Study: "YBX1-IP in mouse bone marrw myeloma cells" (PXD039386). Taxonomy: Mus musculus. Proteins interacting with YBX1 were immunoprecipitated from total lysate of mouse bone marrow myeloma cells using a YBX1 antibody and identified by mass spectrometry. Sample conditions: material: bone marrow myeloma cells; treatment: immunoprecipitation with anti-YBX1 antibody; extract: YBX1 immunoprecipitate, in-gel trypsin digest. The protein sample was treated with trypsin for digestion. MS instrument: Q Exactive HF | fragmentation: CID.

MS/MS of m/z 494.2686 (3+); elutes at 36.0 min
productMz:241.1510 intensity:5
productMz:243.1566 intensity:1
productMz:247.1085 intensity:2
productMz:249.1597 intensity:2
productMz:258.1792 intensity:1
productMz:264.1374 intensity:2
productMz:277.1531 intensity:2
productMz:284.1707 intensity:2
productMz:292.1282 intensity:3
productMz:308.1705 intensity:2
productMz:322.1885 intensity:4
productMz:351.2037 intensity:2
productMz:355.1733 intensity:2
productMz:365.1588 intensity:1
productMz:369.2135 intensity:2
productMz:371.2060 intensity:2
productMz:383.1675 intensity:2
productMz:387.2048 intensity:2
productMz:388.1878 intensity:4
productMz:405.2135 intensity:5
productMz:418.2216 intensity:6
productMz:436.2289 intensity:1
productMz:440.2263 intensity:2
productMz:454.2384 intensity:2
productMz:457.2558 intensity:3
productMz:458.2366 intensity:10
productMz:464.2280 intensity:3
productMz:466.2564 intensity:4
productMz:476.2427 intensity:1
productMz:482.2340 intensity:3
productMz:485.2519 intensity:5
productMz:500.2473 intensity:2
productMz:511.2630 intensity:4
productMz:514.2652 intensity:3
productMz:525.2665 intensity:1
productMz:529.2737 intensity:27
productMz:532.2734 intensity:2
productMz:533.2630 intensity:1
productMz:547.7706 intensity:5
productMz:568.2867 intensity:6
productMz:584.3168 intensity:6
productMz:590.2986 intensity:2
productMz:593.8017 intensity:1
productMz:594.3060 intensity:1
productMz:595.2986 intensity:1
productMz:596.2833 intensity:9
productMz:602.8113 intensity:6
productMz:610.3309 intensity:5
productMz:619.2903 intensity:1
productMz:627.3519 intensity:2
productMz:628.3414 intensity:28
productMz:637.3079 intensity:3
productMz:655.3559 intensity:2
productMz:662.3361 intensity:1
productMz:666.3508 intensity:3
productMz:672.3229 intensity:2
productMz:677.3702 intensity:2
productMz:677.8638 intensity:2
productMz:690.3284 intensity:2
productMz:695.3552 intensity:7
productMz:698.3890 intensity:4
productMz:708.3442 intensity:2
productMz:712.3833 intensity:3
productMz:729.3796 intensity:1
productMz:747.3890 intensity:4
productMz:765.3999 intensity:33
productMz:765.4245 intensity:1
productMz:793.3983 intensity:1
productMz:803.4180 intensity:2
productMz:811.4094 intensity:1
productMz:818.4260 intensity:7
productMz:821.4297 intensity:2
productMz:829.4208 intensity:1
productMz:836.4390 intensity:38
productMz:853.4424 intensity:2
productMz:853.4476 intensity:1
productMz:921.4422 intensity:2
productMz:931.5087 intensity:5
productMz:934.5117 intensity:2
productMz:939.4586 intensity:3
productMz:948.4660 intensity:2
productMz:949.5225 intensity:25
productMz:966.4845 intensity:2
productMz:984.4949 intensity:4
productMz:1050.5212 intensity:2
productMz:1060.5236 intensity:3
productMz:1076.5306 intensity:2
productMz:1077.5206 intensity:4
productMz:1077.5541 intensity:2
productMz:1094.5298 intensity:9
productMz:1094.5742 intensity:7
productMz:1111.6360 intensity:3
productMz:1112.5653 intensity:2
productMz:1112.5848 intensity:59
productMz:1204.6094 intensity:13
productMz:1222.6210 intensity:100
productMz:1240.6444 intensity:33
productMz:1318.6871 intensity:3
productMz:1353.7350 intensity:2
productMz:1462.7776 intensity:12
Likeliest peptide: [Formyl]-VIQYLAHVASSHK (confidence 0.85)
Modifications: formylation on the N-terminus | Theoretical neutral mass: 1479.7834 Da | Explained intensity: 54% | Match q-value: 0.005
Fragment ions: 249.1597: YL-CO internal; 277.1531: YL internal; 284.1707: y_2; 292.1282: QY internal; 308.1705: AHV internal; 322.1885: LAH internal; 351.2037: b_3-H2O; 369.2135: b_3; 371.2060: y_3; 383.1675: ASSH internal; 405.2135: IQY internal; 440.2263: y_4-H2O; 458.2366: y_4; 466.2564: y_9-H2O^2; 485.2519: YLAH internal; 511.2630: y_5-H2O; 514.2652: b_4-H2O; 529.2737: y_5; 532.2734: b_4; 610.3309: y_6-H2O; 627.3519: b_5-H2O; 628.3414: y_6; 677.3702: y_12^2; 698.3890: b_6-H2O; 747.3890: y_7-H2O; 765.3999: y_7; 818.4260: y_8-H2O; 836.4390: y_8; 931.5087: y_9-H2O; 934.5117: b_8-H2O; 949.5225: y_9; 1094.5742: y_10-H2O; 1112.5848: y_10; 1240.6444: y_11; 1353.7350: y_12